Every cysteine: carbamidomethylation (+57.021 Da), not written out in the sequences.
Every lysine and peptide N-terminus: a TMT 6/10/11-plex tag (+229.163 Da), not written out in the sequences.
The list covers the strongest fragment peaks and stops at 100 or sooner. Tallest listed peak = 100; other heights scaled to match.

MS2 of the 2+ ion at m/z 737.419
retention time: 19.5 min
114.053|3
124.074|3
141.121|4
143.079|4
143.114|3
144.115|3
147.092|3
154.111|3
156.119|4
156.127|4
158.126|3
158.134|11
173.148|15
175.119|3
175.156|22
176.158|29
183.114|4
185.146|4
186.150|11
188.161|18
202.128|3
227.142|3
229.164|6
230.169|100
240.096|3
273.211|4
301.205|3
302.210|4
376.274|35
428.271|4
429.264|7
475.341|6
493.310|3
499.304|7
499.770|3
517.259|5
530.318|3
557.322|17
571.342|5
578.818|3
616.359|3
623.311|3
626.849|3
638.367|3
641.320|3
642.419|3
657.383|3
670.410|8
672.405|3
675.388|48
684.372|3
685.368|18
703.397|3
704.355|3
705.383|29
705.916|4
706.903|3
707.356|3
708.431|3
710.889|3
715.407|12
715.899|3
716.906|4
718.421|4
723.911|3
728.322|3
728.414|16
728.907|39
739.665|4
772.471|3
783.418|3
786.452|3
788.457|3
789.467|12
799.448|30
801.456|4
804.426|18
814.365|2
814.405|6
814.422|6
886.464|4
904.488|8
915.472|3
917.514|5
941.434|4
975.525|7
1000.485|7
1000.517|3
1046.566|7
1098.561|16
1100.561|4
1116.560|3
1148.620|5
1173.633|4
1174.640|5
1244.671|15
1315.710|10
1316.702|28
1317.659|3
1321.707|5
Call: PTAADEANVK - very high, 99%
PTMs: only the fixed ones | Intensity explained: 33% | Backbone bonds with an ion: 7 of 9 | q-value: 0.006
Fragment matches: whole tag = 230.169; y1 = 376.274; b2 = 428.271; y2 = 475.341; b3 = 499.304; b5 = 685.368; precursor-H2O++ = 728.414; precursor-NH3++ = 728.907; y5 = 789.467; b6 = 814.422; y6 = 904.488; y7 = 975.525; y8 = 1046.566; b9 = 1098.561

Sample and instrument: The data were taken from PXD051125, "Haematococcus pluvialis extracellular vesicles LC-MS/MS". Experimental condition: organism: Haematococcus pluvialis; material: extracellular vesicles from culture medium; treatment: high light (350 µmol/m2/s) and sodium acetate (45 mM) stress; extract: exosome protein extraction kit, tryptic peptides; method: TMT labelling, HPLC fractionation, LC-MS/MS. Digestion: trypsin.